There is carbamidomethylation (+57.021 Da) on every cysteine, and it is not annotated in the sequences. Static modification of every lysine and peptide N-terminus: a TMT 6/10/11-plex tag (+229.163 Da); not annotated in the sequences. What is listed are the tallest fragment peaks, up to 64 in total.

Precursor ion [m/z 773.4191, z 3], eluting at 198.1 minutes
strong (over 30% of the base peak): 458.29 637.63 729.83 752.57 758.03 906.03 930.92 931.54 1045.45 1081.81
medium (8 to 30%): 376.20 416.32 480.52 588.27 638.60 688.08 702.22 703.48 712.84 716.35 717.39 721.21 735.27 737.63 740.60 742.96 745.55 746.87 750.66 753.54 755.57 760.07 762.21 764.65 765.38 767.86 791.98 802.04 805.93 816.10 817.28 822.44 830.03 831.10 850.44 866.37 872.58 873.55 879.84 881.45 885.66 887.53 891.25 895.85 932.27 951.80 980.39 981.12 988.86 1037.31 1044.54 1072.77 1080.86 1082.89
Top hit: IDVPAN(+0.98)RYDLLCLEGLAR
How sure: medium, 70%
Fragment ions:
m/z 416.32: y4
m/z 931.54: y8
m/z 1044.54: y9
m/z 881.45: y15 2+
m/z 930.92: y16 2+
m/z 458.29: b2
m/z 637.63: b9 2+
m/z 887.53: b13 2+
m/z 1037.31: b16 2+
m/z 1072.77: b17 2+

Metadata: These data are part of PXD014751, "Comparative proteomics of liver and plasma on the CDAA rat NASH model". The origin of the sample is Rattus norvegicus. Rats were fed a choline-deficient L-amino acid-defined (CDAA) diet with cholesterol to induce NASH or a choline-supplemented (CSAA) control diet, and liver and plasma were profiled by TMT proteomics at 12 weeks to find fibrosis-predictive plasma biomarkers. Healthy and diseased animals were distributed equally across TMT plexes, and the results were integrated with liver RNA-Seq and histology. Experimental condition: strain: Han Wistar (RjHan:WI); time: 12 weeks on diet; diet: CDAA and CSAA animals mixed in one TMT plex. Enzymatic digestion was performed using trypsin. Fragmentation: CID; instrument: Orbitrap Fusion Lumos. Fragment masses are of low resolution, good to about 0.5 m/z.